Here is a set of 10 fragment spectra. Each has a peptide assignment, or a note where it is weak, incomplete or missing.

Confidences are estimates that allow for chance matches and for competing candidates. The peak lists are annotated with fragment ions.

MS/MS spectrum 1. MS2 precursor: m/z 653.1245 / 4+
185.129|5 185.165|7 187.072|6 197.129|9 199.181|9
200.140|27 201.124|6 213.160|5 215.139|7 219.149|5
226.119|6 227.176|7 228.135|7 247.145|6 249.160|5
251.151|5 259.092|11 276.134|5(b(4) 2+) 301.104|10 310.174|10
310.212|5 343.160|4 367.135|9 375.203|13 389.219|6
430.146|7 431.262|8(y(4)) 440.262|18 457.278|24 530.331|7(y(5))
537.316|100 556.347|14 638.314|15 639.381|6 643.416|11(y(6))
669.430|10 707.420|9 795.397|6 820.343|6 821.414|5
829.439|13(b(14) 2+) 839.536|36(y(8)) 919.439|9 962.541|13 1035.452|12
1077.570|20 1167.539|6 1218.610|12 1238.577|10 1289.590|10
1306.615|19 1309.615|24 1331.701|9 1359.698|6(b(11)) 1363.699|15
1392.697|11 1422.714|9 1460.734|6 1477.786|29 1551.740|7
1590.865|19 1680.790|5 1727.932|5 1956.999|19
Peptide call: (+57.02)-NELHNLLDKPQLQGIPVLVLGNK
Reliability: very low
Alternatives: NELH(+57.02)NLLDKPQLQGIPVLVLGNK (very low)
Too few site-determining ions to place the modification firmly.

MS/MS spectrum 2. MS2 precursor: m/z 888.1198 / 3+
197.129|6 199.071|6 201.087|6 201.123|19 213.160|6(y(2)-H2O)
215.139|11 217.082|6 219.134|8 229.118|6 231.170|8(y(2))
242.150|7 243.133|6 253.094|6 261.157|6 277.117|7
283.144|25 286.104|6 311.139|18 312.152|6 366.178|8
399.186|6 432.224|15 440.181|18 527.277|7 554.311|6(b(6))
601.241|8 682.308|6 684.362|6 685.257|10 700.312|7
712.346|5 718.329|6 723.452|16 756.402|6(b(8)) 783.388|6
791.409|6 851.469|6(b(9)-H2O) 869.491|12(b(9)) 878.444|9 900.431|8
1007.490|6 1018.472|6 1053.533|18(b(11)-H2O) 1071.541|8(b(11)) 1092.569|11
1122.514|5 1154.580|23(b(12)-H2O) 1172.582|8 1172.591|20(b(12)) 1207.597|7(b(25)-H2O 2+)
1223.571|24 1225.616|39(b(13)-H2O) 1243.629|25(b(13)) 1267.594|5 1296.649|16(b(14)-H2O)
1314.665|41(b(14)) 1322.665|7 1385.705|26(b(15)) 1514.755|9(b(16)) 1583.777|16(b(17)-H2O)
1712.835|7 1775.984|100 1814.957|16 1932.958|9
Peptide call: RTGPAATTLSDTAAAESLVDSSEVTVI
Reliability: fairly high
Cleavages seen: 10 of 26
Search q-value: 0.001
Organism: Mus musculus

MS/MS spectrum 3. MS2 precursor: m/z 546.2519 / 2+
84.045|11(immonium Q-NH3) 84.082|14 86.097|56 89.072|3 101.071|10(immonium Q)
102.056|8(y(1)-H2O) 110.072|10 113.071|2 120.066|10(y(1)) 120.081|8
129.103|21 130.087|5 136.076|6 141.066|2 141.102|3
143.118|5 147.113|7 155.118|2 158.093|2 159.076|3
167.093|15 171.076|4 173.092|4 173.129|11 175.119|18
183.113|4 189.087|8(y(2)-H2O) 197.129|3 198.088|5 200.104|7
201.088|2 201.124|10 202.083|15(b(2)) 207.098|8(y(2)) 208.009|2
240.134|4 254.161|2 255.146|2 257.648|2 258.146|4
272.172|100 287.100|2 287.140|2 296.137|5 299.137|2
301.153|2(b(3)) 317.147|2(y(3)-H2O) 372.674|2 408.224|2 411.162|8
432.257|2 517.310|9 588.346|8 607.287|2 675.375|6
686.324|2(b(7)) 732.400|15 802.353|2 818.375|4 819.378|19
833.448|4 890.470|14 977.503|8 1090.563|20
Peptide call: SNVNDGVAQST
Reliability: medium

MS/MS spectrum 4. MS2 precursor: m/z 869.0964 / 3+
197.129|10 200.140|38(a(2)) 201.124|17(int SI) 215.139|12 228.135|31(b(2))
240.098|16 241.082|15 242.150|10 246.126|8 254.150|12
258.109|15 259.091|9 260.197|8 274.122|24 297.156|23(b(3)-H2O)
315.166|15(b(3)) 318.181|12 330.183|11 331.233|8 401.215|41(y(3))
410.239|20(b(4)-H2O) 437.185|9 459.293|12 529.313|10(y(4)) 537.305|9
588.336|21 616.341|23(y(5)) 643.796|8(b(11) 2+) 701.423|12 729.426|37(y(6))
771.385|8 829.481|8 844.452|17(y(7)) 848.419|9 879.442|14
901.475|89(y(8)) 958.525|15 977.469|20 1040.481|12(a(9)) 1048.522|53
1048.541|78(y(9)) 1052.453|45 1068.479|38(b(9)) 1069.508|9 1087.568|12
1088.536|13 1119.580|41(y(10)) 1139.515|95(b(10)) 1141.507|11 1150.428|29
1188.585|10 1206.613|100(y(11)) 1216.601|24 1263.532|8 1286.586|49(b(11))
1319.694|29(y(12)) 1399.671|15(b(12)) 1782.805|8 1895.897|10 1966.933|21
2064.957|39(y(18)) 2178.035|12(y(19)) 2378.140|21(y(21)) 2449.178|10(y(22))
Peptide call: (+57.02)-VASILHDDC(+57.02)AFLSAFGDLSKPER
Reliability: low

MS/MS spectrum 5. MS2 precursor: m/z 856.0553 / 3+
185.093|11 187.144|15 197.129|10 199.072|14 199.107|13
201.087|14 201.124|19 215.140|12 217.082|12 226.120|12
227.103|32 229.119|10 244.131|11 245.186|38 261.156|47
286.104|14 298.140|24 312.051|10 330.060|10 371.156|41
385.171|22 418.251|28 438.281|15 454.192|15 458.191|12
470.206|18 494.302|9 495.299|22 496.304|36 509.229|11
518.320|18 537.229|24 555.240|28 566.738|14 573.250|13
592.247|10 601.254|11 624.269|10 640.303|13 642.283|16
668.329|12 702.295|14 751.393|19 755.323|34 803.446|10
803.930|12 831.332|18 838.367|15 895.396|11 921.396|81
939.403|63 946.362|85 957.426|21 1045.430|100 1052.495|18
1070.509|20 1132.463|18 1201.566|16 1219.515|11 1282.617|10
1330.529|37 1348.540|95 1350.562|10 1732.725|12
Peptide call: not identified

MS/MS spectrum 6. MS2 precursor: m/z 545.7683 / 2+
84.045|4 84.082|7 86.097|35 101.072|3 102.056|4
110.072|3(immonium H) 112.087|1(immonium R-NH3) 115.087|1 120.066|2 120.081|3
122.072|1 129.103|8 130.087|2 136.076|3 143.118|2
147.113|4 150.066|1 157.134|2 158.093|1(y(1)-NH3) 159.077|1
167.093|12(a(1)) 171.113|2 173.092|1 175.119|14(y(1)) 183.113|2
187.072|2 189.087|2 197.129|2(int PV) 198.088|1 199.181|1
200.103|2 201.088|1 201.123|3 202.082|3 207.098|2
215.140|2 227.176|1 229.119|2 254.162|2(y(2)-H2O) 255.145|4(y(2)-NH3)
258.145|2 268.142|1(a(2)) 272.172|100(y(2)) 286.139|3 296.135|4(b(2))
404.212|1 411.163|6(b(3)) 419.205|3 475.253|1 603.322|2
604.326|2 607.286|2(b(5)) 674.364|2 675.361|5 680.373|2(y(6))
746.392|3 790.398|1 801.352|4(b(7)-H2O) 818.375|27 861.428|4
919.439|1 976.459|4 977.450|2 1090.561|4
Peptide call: (+57.02)-HTDPVPDPR
Reliability: low
Alternatives: H(+57.02)TDPVPDPR (very low)
Too few site-determining ions to place the modification firmly.

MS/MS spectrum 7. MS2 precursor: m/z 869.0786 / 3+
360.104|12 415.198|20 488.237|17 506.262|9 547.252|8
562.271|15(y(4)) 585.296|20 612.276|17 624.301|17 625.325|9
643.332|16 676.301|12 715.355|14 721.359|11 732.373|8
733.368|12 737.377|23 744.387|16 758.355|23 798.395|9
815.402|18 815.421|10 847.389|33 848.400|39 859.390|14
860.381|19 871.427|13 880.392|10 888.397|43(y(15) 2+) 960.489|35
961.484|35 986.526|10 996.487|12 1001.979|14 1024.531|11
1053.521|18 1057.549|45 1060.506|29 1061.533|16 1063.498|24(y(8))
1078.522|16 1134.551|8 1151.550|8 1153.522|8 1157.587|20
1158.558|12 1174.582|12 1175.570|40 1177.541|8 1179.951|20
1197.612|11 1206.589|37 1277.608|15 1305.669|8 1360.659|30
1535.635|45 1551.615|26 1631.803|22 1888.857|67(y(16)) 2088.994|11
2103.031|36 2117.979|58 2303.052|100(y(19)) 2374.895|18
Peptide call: DAIWDLLSNESASHSWEVVC(+57.02)QR picked at isotope +3
Reliability: low

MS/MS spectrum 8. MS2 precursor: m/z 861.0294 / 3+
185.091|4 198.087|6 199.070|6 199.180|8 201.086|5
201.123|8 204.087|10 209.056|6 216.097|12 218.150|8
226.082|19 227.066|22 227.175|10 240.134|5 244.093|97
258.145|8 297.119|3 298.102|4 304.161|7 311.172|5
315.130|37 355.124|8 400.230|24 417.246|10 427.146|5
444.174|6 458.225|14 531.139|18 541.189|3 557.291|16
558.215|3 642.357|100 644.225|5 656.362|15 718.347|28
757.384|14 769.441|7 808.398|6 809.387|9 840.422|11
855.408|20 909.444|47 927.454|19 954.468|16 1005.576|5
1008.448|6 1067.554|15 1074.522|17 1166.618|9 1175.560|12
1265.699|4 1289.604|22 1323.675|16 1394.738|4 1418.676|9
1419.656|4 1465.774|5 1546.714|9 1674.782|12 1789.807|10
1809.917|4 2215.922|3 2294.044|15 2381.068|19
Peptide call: no reliable match

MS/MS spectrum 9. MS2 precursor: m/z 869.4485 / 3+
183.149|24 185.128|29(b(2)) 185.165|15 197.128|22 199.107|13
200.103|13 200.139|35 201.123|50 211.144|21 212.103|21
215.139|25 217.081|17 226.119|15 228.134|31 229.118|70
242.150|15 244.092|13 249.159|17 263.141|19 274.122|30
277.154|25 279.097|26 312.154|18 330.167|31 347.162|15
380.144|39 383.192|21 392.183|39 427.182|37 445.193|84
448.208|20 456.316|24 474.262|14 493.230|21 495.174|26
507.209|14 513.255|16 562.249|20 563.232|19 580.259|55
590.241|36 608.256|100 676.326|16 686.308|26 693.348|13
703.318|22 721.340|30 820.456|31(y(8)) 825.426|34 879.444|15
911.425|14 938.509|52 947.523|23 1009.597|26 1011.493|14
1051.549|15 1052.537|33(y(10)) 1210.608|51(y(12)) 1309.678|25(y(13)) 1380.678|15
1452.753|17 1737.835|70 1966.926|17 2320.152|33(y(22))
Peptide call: LATPTYGDLNHLVSATMSGVTTSLR picked at isotope +1
Reliability: low

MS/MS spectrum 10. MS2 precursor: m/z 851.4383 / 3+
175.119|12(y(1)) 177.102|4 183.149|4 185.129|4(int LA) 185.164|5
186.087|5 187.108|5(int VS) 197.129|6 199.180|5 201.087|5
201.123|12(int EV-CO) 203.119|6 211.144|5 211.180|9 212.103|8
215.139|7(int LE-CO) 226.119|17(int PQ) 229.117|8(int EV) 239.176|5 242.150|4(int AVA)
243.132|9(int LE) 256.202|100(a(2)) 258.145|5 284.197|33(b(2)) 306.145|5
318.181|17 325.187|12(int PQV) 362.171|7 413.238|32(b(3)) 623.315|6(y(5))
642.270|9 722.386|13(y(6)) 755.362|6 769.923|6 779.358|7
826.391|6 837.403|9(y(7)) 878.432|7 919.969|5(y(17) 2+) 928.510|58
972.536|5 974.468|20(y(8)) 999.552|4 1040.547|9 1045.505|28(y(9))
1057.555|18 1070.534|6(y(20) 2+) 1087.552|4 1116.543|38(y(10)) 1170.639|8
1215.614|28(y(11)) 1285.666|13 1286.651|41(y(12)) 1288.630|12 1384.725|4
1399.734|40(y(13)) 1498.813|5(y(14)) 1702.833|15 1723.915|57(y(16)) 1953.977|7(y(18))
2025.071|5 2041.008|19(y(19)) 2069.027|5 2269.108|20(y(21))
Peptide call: (+57.02)-LLEVSDDPQVLAVAAHDVGEYVR
Reliability: medium

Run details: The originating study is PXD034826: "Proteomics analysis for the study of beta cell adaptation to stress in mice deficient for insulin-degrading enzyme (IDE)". Source organism: Mus musculus. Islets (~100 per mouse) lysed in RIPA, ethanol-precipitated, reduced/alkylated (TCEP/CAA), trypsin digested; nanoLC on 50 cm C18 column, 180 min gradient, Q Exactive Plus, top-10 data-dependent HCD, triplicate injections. Peptides were produced with trypsin as the protease. Peaks come from MaxQuant's processed lists, in which most multiply charged fragments are given as 1+.